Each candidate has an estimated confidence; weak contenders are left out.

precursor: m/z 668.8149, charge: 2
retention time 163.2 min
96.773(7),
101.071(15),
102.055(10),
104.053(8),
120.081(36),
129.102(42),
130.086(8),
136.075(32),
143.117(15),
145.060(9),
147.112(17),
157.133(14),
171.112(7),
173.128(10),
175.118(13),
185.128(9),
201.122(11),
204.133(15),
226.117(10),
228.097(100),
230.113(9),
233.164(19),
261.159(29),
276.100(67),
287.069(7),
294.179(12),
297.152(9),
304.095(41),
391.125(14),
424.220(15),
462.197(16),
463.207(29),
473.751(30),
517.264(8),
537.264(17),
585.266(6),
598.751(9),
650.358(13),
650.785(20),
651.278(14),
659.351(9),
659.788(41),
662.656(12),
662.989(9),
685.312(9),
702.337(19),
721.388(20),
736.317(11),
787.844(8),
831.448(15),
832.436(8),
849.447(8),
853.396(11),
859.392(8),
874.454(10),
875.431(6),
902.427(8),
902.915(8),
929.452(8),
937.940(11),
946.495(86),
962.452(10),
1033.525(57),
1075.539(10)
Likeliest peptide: DM[Carbamidomethyl]SPQALNEFK
Conf.: possible, 45%
Runners-up: [Carbamidomethyl]-DMSPQALNEFK (unlikely, 15%); D[Carbamidomethyl]MSPQALNEFK (unlikely, 15%)
The site of the modification is ambiguous.
Precursor neutral mass: 1335.615 Da
Explained peaks (top candidate):
101.07	Imm-Q
102.06	Imm-E
104.05	Imm-M
120.08	Imm-F
129.10	y1-H2O
130.09	y1-NH3
147.11	y1
276.10	a2
294.18	y2
297.15	internal PQA
304.10	b2
391.13	b3
473.75	y8²⁺
517.26	y9²⁺
537.26	y4
721.39	y6
849.45	y7
946.50	y8
1033.53	y9

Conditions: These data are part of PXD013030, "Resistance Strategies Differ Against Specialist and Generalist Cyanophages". Experimental condition: organism: Synechococcus; treatment: cyanophage infection. Proteins were cut into peptides with trypsin. Fragment spectra were generated by HCD and measured on Q Exactive.